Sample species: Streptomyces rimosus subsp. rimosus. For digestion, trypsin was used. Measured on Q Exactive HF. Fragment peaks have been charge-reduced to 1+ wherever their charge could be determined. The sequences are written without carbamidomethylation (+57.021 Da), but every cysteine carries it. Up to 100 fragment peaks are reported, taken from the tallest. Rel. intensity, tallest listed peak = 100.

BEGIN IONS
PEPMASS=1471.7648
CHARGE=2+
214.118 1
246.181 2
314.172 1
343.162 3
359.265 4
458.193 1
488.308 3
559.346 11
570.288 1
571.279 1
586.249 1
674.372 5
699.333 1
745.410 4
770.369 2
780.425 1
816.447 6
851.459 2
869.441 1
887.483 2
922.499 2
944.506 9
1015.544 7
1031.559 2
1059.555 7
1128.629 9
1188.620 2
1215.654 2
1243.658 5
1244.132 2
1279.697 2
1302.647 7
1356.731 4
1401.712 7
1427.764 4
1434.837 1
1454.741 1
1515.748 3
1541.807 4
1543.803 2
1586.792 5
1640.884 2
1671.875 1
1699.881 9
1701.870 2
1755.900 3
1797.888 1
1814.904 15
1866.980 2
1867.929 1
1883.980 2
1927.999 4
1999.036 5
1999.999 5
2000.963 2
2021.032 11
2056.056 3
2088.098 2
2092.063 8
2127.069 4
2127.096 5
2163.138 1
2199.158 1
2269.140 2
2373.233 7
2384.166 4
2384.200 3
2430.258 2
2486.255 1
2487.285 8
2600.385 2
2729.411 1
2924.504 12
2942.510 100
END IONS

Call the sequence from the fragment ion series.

Precursor neutral mass is 2941.515 Da (m/z 1471.7648, charge state 2+).

y fragments, read from the C-terminus, starting with one water and one proton (19.018):
y2 246.181: +227.163 = possibly K + V (order not shown)
y3 359.265: +113.084 = L/I
y4 488.308: +129.043 = E
y5 559.346: +71.038 = A
y6 674.372: +115.026 = D
y7 745.410: +71.038 = A
y8 816.447: +71.037 = A
y9 887.483: +71.036 = A
y10 944.506: +57.023 = G
y11 1015.544: +71.038 = A
y12 1128.629: +113.085 = L/I
y13 1243.658: +115.029 = D
y14 1356.731: +113.073 = L/I
y15 1427.764: +71.033 = A
y16 1541.807: +114.043 = N
y17 1640.884: +99.077 = V
y18 1755.900: +115.016 = D
y20 2021.032: +265.132 = possibly H + Q (order not shown)
y21 2092.063: +71.031 = A
y(n) 2373.233: +281.170 = residues left unassigned
y(n) 2430.258: +57.025 = G
y(n) 2487.285: +57.027 = G
y(n) 2600.385: +113.100 = L/I
y(n) 2729.411: +129.026 = E
From the final y ion to the whole peptide (MH+): 213.11 = possibly G + R, or N + V (order not shown)

Here is the b series, read from the N-terminus and starting from a proton (1.007):
b2 214.118: +213.111 = possibly G + R, or N + V (order not shown)
b3 343.162: +129.044 = E
b(n) 570.288: +227.126 = possibly A + R, or L/I + N, or Q + V (order not shown)
b(n) 780.425: +210.137 = possibly L/I + P (order not shown)
b(n) 851.459: +71.034 = A
b(n) 922.499: +71.040 = A
b(n) 1059.555: +137.056 = H
b(n) 1302.647: +243.092 = possibly D + Q, or E + N, or G + W (order not shown)
b(n) 1401.712: +99.065 = V
b(n) 1515.748: +114.036 = N
b(n) 1586.792: +71.044 = A
b(n) 1699.881: +113.089 = L/I
b(n) 1814.904: +115.023 = D
b(n) 1927.999: +113.095 = L/I
b(n) 1999.036: +71.037 = A
b(n) 2056.056: +57.020 = G
b(n) 2127.096: +71.040 = A
b(n) 2384.200: +257.104 = possibly A + W, or E + Q (order not shown)

From b 1059.555, y 1755.900 and the neutral mass: 128.07 = Q

The steps fix [213.111 Da]ELGG[210.137 Da]AAHQDVNALDLAGAAADAEL[227.163 Da], where a mass stands for residues that they leave open. Each L may be isoleucine.

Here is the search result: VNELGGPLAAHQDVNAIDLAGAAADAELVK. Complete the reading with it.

213.111: VN, 213.111 by calculation
210.137: PL, 210.137 by calculation
227.163: VK, 227.163 by calculation
Peptide mass: 2941.515 Da (calculated).

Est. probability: 99%
What each peak is: 246.181 [y2 +VK], 359.265 [y3 +L], 488.308 [y4 +E], 559.346 [y5 +A], 674.372 [y6 +D], 745.410 [y7 +A], 816.447 [y8 +A], 887.483 [y9 +A], 944.506 [y10 +G], 1015.544 [y11 +A], 1128.629 [y12 +L], 1243.658 [y13 +D], 1356.731 [y14 +I], 1427.764 [y15 +A], 1541.807 [y16 +N], 1640.884 [y17 +V], 1755.900 [y18 +D], 1883.980 [y19 +Q], 2021.032 [y20 +H], 2092.063 [y21 +A], 2373.233 [y24 +PLA], 2430.258 [y25 +G], 2487.285 [y26 +G], 1244.132 [y26^2+], 2600.385 [y27 +L], 2729.411 [y28 +E], 214.118 [b2 +VN], 343.162 [b3 +E], 570.288 [b6 +LGG], 780.425 [b8 +PL], 851.459 [b9 +A], 922.499 [b10 +A], 1059.555 [b11 +H], 1302.647 [b13 +QD], 1401.712 [b14 +V], 1515.748 [b15 +N], 1586.792 [b16 +A], 1699.881 [b17 +I], 1814.904 [b18 +D], 1927.999 [b19 +L], 1999.036 [b20 +A], 2056.056 [b21 +G], 2127.096 [b22 +A], 2269.140 [b24 +AA], 2384.200 [b25 +D], 1797.888 [b18-17], 1031.559 [a11], 1671.875 [a17], 2942.510 [precursor], 314.172 [int. AEL]